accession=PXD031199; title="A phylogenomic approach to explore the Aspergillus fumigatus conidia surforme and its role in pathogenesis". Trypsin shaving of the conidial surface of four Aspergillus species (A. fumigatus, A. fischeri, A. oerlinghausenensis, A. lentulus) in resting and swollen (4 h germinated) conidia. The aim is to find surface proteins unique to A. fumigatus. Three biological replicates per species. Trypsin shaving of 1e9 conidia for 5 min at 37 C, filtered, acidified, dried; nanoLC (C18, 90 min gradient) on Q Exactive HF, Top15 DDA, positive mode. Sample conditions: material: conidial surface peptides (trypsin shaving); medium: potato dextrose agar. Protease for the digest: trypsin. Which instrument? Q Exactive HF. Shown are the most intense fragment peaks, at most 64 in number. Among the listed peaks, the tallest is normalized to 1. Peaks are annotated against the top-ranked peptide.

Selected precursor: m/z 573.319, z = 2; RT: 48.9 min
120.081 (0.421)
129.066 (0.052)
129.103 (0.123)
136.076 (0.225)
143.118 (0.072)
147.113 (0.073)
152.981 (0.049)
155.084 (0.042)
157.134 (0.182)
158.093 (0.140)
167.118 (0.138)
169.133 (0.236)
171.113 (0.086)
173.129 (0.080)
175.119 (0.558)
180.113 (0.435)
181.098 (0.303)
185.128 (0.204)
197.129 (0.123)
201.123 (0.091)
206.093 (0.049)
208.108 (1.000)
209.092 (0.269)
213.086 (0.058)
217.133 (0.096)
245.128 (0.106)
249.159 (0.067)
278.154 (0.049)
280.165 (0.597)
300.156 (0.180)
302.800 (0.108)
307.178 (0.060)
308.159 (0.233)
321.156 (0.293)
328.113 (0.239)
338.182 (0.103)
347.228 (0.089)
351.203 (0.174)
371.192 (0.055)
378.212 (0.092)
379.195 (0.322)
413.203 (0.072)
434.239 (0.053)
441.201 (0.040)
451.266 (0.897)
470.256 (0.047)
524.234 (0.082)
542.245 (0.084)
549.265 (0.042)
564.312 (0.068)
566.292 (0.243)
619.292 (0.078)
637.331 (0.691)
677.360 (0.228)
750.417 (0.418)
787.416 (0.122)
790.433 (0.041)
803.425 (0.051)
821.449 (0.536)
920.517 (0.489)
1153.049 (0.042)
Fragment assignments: y1 +R 175.12, y2 +Y 338.18, y3 +I 451.27, y4 +D 566.29, y5 +A 637.33, y6 +L 750.42, y7 +A 821.45, y8 +V 920.52, y1-NH3 158.09, y2-NH3 321.16, y3-NH3 434.24, y4-NH3 549.27, b2-H2O 208.11, b2-NH3 209.09, b3-H2O 307.18, b3-NH3 308.16, b4-H2O 378.21, b4-NH3 379.20, b7-H2O 677.36, p-H2O 2+ 564.31, int(VA-CO) 143.12, int(AL-CO) 157.13, int(PV-CO) 169.13, int(VA) 171.11, int(AL) 185.13, int(PV) 197.13, int(LAD) 300.16, int(ALAD) 371.19, Imm-Y 136.08
Match: QPVALADIYR
Match confidence: very high
Alternative assignments: none
Chemical formula: C52H84N14O15 | Protein: SnoaL-like domain-containing protein (NFIA_106720, A1CX32) | Observed mass: 1144.623 Da | Peptide ends: one end was not made by the enzyme